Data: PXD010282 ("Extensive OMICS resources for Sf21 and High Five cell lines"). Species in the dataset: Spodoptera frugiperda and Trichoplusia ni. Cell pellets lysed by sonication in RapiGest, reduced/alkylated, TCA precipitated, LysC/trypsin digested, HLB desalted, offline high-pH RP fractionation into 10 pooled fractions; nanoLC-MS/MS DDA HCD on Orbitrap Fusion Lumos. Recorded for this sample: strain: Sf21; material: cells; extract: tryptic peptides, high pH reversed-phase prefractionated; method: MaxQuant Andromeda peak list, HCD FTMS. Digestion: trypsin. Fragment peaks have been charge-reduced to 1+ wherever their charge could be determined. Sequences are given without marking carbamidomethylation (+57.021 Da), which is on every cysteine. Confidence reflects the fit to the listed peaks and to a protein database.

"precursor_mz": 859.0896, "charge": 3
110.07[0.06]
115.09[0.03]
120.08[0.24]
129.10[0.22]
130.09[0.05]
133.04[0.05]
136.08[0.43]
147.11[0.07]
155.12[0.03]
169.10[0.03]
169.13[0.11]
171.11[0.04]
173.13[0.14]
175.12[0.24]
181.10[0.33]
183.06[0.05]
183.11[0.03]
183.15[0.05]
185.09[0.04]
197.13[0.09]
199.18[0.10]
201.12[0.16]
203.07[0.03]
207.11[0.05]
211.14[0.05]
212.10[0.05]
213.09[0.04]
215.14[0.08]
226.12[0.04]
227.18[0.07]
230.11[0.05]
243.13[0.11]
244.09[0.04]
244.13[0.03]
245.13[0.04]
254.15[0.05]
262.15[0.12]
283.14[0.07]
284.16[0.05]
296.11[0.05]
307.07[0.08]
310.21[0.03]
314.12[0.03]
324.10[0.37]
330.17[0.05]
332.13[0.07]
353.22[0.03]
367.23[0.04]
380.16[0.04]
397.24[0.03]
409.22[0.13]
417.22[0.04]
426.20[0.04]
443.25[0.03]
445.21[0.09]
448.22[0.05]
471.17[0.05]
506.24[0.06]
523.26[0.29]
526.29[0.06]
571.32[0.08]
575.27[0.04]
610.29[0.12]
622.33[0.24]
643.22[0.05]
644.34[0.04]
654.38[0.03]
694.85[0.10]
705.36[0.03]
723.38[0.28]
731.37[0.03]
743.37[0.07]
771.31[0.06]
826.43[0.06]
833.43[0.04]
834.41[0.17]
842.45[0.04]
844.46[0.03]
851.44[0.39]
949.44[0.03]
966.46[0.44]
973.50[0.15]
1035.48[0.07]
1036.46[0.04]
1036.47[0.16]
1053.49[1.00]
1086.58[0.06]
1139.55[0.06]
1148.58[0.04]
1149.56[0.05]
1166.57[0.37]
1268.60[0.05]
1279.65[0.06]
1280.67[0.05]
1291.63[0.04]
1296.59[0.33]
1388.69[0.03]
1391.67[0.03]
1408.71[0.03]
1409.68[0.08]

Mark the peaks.
175.12 [y1 +R], 262.15 [y2 +S], 409.22 [y3 +F], 523.26 [y4 +N], 622.33 [y5 +V], 723.38 [y6 +T], 851.44 [y7 +Q], 966.46 [y8 +D], 1053.49 [y9 +S], 1166.57 [y10 +L], 1279.65 [y11 +L], 1408.71 [y12 +E], 324.10 [b2 +YC], 471.17 [b3 +F], 643.22 [b5 +GD], 771.31 [b6 +K], 1296.59 [b11], 1409.68 [b12 +L], 245.13 [y2-NH3], 506.24 [y4-NH3], 833.43 [y7-H2O], 834.41 [y7-NH3], 417.22 [y7-H2O^2], 1035.48 [y9-H2O], 1036.47 [y9-NH3], 1148.58 [y10-H2O], 1036.46 [b9-H2O], 575.27 [b10-H2O^2], 1391.67 [b12-H2O], 296.11 [a2], 1268.60 [a11], 169.13 [internal PV-CO], 173.13 [internal SI-CO], 183.11 [internal SI-H2O], 197.13 [internal PV], 199.18 [internal LL-CO], 201.12 [internal SI], 203.07 [internal SD], 212.10 [internal QT-H2O], 215.14 [internal IE-CO], 227.18 [internal LL], 230.11 [internal QT], 243.13 [internal IE], 244.09 [internal DQ], 284.16 [internal PVS], 330.17 [internal SIE], 397.24 [internal PVSI], 443.25 [internal SIEL], 448.22 [internal FGDK], 526.29 [internal PVSIE], 120.08 [imm(F)], 133.04 [imm(C(cam))], 136.08 [imm(Y)]

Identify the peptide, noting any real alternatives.
YCFGDKPVSIELLSDQTVNFSR [99%]